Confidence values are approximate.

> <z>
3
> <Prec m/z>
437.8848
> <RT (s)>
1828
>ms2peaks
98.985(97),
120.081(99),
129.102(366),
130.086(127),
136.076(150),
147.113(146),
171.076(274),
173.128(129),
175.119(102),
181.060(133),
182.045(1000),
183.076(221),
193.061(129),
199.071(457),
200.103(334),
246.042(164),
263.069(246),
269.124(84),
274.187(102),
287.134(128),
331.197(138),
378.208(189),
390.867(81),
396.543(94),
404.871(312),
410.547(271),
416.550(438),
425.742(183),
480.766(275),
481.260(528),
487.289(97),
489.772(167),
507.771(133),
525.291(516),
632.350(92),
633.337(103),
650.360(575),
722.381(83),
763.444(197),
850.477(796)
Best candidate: DM[+15.9949]AQSIYRPSK
Match probability: 0.99
Mods: oxidation on M2 | Molecular formula: C55H90N16O19S | Monoisotopic mass: 1310.6289 Da | Explained intensity: 62% | Order not shown by the fragments: D1-M2, Y7-R8, P9-S10
Annotated peaks: y1-H2O (129.102) | y1-NH3 (130.086) | Y immonium (136.076) | y1 (147.113) | b2-CH4SO (199.071) | internal-AQ (200.103) | b2 (263.069) | internal-AQS-H2O (269.124) | internal-AQS (287.134) | y3 (331.197) | precursor-CH4SO+++ (416.550) | y7++ (425.742) | y8-H2O++ (480.766) | y8-NH3++ (481.260) | y8++ (489.772) | y9++ (525.291) | y5-H2O (632.350) | y5-NH3 (633.337) | y5 (650.360) | y6 (763.444) | y7 (850.477)

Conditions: This one is from Homo sapiens. Recorded for this sample: strain: HEK293T; material: cells. Enzyme: trypsin. MS/MS fragmentation: HCD.